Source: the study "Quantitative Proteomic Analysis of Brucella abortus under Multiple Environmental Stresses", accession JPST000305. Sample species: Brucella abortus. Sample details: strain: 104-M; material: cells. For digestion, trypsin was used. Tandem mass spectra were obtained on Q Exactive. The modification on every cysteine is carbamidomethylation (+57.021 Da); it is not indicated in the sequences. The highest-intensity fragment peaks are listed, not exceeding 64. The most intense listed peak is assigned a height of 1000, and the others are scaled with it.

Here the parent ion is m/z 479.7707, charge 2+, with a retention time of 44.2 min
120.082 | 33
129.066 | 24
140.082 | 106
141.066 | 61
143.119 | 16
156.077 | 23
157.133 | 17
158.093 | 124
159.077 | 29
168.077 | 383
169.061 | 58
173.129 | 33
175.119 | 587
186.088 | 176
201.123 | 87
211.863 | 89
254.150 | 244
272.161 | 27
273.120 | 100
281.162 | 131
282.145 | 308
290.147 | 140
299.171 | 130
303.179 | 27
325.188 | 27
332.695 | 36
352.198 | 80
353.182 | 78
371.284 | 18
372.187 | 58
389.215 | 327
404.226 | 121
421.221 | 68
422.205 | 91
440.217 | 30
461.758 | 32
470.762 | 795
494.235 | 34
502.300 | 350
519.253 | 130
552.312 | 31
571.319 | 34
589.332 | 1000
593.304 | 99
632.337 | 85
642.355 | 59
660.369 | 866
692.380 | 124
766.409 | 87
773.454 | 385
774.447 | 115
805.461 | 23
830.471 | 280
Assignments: 175.119 -> y1+ +R, 290.147 -> y2+ +D, 389.215 -> y3+ +V, 502.300 -> y4+ +L, 589.332 -> y5+ +S, 660.369 -> y6+ +A, 773.454 -> y7+ +L, 830.471 -> y8+ +G, 186.088 -> b2+ +QG, 299.171 -> b3+ +L, 273.120 -> y2-NH3+, 372.187 -> y3-NH3+, 571.319 -> y5-H2O+, 642.355 -> y6-H2O+, 168.077 -> b2-H2O+, 169.061 -> b2-NH3+, 281.162 -> b3-H2O+, 282.145 -> b3-NH3+, 352.198 -> b4-H2O+, 353.182 -> b4-NH3+, 440.217 -> b5-NH3+, 552.312 -> b6-H2O+, 766.409 -> b8-H2O+, 158.093 -> a2+, 470.762 -> precursor-H2O++, 141.066 -> AS-H2O internal, 159.077 -> AS internal, 173.129 -> SL-CO internal, 201.123 -> SL internal, 254.150 -> LAS-H2O internal, 272.161 -> LAS internal
Best candidate: QGLASLVDR
Est. probability: 99%
Modifications: none
Molecular formula: C40H71N13O14
Calculated monoisotopic mass: 957.5243 Da
Error: +2.6 ppm
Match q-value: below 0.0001
From protein: Acetylornithine aminotransferase (argD, Q57F57)
Location: 313-321
Residues whose order the peaks leave open: none